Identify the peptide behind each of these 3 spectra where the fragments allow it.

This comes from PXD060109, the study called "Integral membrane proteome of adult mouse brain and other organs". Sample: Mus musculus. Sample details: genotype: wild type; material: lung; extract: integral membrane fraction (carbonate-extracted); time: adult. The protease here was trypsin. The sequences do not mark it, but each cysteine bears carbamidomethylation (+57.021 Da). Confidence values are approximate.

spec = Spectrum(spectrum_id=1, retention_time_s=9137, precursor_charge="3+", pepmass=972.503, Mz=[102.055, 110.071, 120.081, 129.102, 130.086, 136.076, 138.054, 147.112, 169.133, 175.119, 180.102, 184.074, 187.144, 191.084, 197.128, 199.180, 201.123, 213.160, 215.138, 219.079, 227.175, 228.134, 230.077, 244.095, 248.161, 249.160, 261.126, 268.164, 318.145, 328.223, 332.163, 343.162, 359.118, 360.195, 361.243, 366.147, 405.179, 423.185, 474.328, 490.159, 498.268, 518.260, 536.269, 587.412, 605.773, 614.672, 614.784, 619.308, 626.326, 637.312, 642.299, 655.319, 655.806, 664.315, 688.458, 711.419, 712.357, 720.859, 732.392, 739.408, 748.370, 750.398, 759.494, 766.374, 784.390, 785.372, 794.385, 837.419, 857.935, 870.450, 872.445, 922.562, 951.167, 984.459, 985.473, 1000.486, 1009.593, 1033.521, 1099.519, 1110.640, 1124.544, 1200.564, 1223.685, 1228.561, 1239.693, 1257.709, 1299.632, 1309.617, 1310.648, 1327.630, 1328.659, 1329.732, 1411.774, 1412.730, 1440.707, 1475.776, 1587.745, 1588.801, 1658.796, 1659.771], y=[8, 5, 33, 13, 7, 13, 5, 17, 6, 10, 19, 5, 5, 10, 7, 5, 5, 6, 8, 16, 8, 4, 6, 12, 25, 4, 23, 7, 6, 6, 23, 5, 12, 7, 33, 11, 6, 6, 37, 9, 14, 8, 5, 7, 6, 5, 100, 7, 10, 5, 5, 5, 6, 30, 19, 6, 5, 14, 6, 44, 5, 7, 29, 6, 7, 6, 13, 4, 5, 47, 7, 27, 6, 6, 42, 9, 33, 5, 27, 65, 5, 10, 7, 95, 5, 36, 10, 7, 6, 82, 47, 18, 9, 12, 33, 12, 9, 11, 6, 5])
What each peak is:
- Imm-E, 102.055
- Imm-F, 120.081
- y1-H2O, 129.102
- y1-NH3, 130.086
- Imm-Y, 136.076
- y1, 147.112
- TI-CO internal, 187.144
- M(+15.99)A-CO internal, 191.084
- TI-H2O internal, 197.128
- II-CO internal, 199.180
- VL internal, 213.160
- TI internal, 215.138
- M(+15.99)A internal, 219.079
- II internal, 227.175
- DN internal, 230.077
- NE internal, 244.095
- y2, 248.161
- LM(+15.99) internal, 261.126
- TII internal, 328.223
- LM(+15.99)A internal, 332.163
- NEV internal, 343.162
- DNE internal, 359.118
- VLM(+15.99) internal, 360.195
- y3, 361.243
- M(+15.99)AF internal, 366.147
- TSYA internal, 423.185
- y4, 474.328
- MDNE internal, 490.159
- b4, 498.268
- y5, 587.412
- b10-H2O^2+, 605.773
- b10^2+, 614.784
- b5, 626.326
- b11-H2O^2+, 655.319
- b11-NH3^2+, 655.806
- b11^2+, 664.315
- y6, 688.458
- b12^2+, 720.859
- b6, 739.408
- y7, 759.494
- b13-H2O^2+, 785.372
- b13^2+, 794.385
- b7, 870.450
- y8, 922.562
- prec-CH4SO^3+, 951.167
- b8, 985.473
- y9, 1009.593
- b9, 1099.519
- y10, 1110.640
- a10, 1200.564
- b10, 1228.561
- y11-H2O, 1239.693
- y11, 1257.709
- a11, 1299.632
- b11-H2O, 1309.617
- b11, 1327.630
- y13-CH4SO, 1411.774
- b12, 1440.707
- y13, 1475.776
- b13, 1587.745
- b14, 1658.796
First choice: (+42.01)-ADLRQLMDNEVLM(+15.99)AFTSYATIILTK [near certain, 99%]
Molecular formula: C129H211N31O41S2; Protein: Microsomal glutathione S-transferase 1 (Mgst1, Q91VS7); Protein's organism: Mus musculus; Order not shown by the fragments: A1-R4

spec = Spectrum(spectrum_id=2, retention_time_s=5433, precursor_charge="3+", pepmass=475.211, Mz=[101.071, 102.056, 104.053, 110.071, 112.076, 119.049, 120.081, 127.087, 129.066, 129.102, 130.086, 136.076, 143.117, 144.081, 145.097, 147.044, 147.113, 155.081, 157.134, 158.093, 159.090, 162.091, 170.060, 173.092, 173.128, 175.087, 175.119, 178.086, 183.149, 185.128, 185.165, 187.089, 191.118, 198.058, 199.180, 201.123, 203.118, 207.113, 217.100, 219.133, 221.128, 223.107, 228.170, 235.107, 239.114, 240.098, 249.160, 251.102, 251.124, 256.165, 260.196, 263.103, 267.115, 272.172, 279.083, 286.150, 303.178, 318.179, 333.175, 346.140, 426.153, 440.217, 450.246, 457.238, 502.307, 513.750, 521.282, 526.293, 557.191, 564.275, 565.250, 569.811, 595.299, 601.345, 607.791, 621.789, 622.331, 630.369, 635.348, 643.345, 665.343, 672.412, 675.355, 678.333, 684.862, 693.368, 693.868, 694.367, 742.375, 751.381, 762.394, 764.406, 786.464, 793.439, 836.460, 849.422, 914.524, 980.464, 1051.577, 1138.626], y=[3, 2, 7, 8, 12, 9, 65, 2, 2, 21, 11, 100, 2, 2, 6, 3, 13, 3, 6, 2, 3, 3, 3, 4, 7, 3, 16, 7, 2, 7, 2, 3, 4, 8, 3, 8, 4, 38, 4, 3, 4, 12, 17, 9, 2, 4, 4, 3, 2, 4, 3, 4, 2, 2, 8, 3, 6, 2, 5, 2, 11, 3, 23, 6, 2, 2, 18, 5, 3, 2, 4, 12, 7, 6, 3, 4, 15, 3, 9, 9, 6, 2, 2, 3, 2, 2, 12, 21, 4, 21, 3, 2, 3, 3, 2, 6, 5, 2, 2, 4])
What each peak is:
- Imm-Q, 101.071
- Imm-M, 104.053
- Imm-F, 120.081
- y1-NH3, 158.093
- y1, 175.119
- b2, 279.083
- y2-NH3, 286.150
- y2, 303.178
- b3, 426.153
- y3, 450.246
- y4, 521.282
- b4, 557.191
- y5, 622.331
- y6-H2O, 675.355
- y6, 693.368
- y7-H2O, 762.394
- y8-H2O, 849.422
- y9-H2O, 980.464
First choice: M(+15.99)MFMSSATAFQR [toss-up, 55%]; else MM(+15.99)FMSSATAFQR [toss-up, 45%]
Protein: Microsomal glutathione S-transferase 1 (Mgst1, Q91VS7); Protein's organism: Mus musculus
Probable co-eluting peptide: YSFDTFSHQRPCLLK [z=4] - y1 147.113, b2 251.102, y2 260.196, y5 630.369, y6 786.464, y7 914.524, y8 1051.577

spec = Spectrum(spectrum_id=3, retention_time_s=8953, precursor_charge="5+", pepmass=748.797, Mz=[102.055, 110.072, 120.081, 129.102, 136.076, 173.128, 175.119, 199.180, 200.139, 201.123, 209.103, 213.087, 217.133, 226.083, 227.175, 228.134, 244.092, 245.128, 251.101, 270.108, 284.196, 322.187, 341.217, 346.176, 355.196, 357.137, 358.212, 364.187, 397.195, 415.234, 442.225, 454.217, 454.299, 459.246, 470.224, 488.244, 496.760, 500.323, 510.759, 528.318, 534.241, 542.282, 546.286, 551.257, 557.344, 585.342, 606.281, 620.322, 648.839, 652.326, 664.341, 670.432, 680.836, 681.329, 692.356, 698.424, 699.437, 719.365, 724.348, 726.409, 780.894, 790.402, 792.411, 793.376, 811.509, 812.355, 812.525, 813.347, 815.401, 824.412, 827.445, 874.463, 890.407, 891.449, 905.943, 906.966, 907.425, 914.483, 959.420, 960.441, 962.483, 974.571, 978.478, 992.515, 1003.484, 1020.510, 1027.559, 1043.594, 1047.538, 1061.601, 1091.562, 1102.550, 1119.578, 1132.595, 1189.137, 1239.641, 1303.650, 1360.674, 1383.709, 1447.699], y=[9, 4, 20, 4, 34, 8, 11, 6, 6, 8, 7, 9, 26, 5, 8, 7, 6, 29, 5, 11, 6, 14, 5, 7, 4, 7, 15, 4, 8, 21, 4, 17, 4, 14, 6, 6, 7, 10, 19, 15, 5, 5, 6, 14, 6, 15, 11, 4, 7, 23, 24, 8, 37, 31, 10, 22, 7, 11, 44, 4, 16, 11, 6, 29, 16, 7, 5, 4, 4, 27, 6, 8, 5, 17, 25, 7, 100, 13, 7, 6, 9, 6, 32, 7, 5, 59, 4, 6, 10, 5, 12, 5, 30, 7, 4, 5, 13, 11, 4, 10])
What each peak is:
- Imm-E, 102.055
- Imm-H, 110.072
- Imm-F, 120.081
- Imm-Y, 136.076
- SL-CO internal, 173.128
- y1, 175.119
- LL-CO internal, 199.180
- LN-CO internal, 200.139
- SL internal, 201.123
- b2, 209.103
- PD internal, 213.087
- PF-CO internal, 217.133
- EN-H2O internal, 226.083
- LL internal, 227.175
- LN internal, 228.134
- EN internal, 244.092
- PF internal, 245.128
- YS internal, 251.101
- GPD internal, 270.108
- LGI internal, 284.196
- b3, 322.187
- LGIG internal, 341.217
- LYS-H2O internal, 346.176
- LSGP internal, 355.196
- SGPD internal, 357.137
- PFL internal, 358.212
- LYS internal, 364.187
- b7^2+, 397.195
- PFLG internal, 415.234
- b8^2+, 454.217
- y3, 459.246
- b9^2+, 510.759
- PFLGI internal, 528.318
- y4-CH4SO, 542.282
- y9^2+, 546.286
- b5, 551.257
- PFLGIG internal, 585.342
- y4, 606.281
- y12-CH4SO^2+, 648.839
- y11^2+, 652.326
- b6, 664.341
- y12^2+, 680.836
- y13-CH4SO^2+, 692.356
- y5, 719.365
- y13^2+, 724.348
- y6-CH4SO, 726.409
- y14^2+, 780.894
- y6, 790.402
- y15-CH4SO^2+, 792.411
- b7, 793.376
- y15-H2O^2+, 815.401
- y15^2+, 824.412
- y7-CH4SO, 827.445
- y24^3+, 874.463
- b8-NH3, 890.407
- y7, 891.449
- y16^2+, 905.943
- b8, 907.425
- y8-CH4SO, 914.483
- y17^2+, 962.483
- y8, 978.478
- a9, 992.515
- b9-NH3, 1003.484
- b9, 1020.510
- y19^2+, 1047.538
- y9, 1091.562
- b10-NH3, 1102.550
- b10, 1119.578
- y21^2+, 1132.595
- y22^2+, 1189.137
- y11-CH4SO, 1239.641
- y11, 1303.650
- y12, 1360.674
- y13, 1447.699
First choice: AHLNDLENIVPFLGIGLLYSLSGPDLSTALM(+15.99)HFR [near certain, 99%]
Molecular formula: C171H267N43O49S; Protein: Microsomal glutathione S-transferase 1 (Mgst1, Q91VS7); Protein's organism: Mus musculus; Order not shown by the fragments: A1-H2, N4-D5, P11-F12, G14-I15, G16-L17, P24-D25, H32-F33